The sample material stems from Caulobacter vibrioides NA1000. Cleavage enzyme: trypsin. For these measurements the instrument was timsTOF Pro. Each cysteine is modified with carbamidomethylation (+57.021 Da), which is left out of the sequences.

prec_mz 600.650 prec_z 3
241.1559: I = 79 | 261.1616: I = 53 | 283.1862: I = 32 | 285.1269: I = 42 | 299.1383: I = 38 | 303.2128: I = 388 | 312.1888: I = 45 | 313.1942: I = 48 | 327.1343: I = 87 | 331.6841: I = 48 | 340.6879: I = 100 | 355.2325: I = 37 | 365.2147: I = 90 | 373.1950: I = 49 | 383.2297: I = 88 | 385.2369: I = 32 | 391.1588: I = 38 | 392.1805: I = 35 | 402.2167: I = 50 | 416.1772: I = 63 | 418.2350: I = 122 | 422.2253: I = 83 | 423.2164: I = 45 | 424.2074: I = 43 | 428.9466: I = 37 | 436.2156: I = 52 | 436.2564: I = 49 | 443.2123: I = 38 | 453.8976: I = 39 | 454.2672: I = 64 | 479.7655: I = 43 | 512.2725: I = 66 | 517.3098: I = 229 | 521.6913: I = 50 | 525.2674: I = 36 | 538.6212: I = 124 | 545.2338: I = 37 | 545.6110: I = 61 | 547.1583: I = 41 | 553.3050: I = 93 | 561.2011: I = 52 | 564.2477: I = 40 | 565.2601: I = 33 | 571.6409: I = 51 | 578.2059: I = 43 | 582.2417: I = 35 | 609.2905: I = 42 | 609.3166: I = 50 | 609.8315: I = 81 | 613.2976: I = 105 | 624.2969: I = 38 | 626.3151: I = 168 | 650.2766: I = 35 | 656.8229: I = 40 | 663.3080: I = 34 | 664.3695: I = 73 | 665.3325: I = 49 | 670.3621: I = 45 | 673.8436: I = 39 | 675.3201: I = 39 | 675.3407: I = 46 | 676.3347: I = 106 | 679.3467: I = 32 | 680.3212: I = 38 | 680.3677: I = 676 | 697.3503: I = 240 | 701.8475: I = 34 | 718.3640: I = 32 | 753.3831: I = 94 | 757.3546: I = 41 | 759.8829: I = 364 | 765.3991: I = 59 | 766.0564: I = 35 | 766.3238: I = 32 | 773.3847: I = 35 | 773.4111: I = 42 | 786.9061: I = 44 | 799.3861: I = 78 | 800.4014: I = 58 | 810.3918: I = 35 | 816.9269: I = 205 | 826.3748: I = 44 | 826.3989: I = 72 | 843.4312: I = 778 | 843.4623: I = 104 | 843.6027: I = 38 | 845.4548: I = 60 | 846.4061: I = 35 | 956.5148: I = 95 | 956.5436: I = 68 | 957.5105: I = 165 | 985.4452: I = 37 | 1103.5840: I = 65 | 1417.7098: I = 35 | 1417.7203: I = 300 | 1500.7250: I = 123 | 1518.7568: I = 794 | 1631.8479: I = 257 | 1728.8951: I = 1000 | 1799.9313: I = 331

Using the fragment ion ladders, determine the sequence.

The precursor, m/z 600.650 with charge state 3+, has neutral mass 1798.928 Da.

The y ions, taken from the C-terminus, build up from water plus a proton (19.018):
y2 303.2128: +284.1950 = a gap that fits K + R (order open)
y3 418.2350: +115.0222 = D
y4 517.3098: +99.0748 = V
y5 680.3677: +163.0579 = Y
y6 843.4312: +163.0635 = Y
y7 956.5148: +113.0836 = L/I
y8 1103.5840: +147.0692 = F
y(n) 1417.7098: +314.1258 = a gap that fits Q + W (order open)
y(n) 1518.7568: +101.0470 = T
y(n) 1631.8479: +113.0911 = L/I
y(n) 1728.8951: +97.0472 = P
Beyond the last y ion, up to the whole peptide (MH+): 71.04 = A

We read the b series from the N-terminus, starting from a proton (1.007):
b(n) 383.2297: +382.2224 = an unresolved gap
b(n) 454.2672: +71.0375 = A
b(n) 697.3503: +243.0831 = a gap that fits D + Q, or E + N, or G + W (order open)
b(n) 957.5105: +260.1602 = a gap that fits F + L/I (order open)

Sequence with mass gaps: APLTA<243.0831>FLYYVD<284.1950>. Read L as L or I.

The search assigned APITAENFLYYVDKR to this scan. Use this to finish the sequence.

EN accounts for the 243.0831 gap (calc. 243.086).
KR accounts for the 284.1950 gap (calc. 284.196).
The whole peptide comes to 1798.925 Da, against 1798.928 measured.

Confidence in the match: high, 99%
Explained peaks: 1728.8951 [y14] | 1518.7568 [y12] | 843.4312 [y6] | 680.3677 [y5] | 303.2128 [y2] | 759.8829 [y12++] | 1799.9313 [parent] | 1631.8479 [y13] | 697.3503 [b7] | 517.3098 [y4] | 626.3151 [int(PITAEN)] | 957.5105 [b9] | 1500.7250 [y12-H2O] | 418.2350 [y3] | 340.6879 [y5++] | 956.5148 [y7] | 365.2147 [b4-H2O] | 383.2297 [b4] | 327.1343 [int(YY)] | 422.2253 [y6++] | 826.3989 [b8-H2O] | 512.2725 [int(PITAE)] | 1103.5840 [y8] | 454.2672 [b5] | 416.1772 [int(TAEN)] | 261.1616 [int(FL)] | 609.3166 [y9++] | 436.2564 [b5-H2O] | 665.3325 [y10-NH3++] | 331.6841 [y5-H2O++] | 312.1888 [int(PIT)] | 673.8436 [y10++] | 299.1383 [int(YY-CO)] | 391.1588 [int(ENF)] | 680.3212 [b7-NH3] | 355.2325 [a4] | 1417.7098 [y11] | 679.3467 [b7-H2O]